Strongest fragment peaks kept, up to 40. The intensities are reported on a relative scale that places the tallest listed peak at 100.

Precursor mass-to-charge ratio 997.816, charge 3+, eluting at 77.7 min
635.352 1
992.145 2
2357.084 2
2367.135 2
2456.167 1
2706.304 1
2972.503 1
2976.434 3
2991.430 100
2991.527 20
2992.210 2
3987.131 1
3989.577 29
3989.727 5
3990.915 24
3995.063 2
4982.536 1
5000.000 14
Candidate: LGDLHVMLADIC(cam)NENGDHENALSNVLK - long shot, 30%; else LGDIHVMLADIC(cam)NENGDHENALSNVLK - long shot, 30%
The I/L forms fit the peaks equally well.
Measured neutral mass: 2990.426 Da
Identified fragments (top candidate): 2357.084 -> y21, 2456.167 -> y22, 2706.304 -> y24, 635.352 -> b6, 992.145 -> p-17(3+), 2991.430 -> p

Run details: This sample is of Adineta vaga origin. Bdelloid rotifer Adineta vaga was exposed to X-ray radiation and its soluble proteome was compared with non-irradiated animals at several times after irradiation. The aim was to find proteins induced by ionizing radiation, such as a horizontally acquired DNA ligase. Sample details: material: whole animal soluble protein extract. Proteins were proteolysed with trypsin. Data acquired on timsTOF Pro.